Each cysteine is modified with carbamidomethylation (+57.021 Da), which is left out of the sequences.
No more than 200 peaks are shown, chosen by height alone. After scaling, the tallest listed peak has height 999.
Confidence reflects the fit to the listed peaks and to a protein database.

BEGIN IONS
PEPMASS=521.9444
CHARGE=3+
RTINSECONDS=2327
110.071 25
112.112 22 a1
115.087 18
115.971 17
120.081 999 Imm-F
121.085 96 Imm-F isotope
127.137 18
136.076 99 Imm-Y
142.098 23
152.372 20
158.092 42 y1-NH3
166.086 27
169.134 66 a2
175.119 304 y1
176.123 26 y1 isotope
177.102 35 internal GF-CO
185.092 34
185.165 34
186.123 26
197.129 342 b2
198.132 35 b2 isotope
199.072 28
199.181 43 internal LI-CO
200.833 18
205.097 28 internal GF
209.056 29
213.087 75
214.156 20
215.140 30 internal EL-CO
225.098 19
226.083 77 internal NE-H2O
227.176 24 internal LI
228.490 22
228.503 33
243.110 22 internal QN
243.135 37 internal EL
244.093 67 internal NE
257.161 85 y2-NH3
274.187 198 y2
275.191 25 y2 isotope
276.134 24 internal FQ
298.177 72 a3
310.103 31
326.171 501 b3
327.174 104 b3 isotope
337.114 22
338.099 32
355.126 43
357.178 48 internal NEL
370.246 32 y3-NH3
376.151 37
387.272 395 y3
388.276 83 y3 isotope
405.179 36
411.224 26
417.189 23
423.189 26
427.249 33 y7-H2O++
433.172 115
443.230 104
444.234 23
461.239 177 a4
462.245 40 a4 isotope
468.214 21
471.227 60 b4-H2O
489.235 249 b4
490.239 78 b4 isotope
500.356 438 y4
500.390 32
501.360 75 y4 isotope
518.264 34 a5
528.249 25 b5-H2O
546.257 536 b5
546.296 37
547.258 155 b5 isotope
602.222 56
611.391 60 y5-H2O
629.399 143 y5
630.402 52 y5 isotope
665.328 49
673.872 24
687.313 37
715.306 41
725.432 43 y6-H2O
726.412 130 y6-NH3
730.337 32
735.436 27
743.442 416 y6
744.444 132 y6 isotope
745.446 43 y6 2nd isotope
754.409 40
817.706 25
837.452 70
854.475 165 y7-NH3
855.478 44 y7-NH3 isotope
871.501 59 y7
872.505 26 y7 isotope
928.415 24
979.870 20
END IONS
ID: (+26.02)-LGEYGFQNELIVR (confidence 90%)
Mods: an acetaldehyde adduct on the N-terminus; Calculated monoisotopic mass: 1562.8093 Da; Matched intensity: 82%; Bonds covered: 11 of 12; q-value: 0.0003; Measured neutral mass: 1562.811 Da

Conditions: Cleavage enzyme: trypsin. For these measurements the instrument was Q Exactive.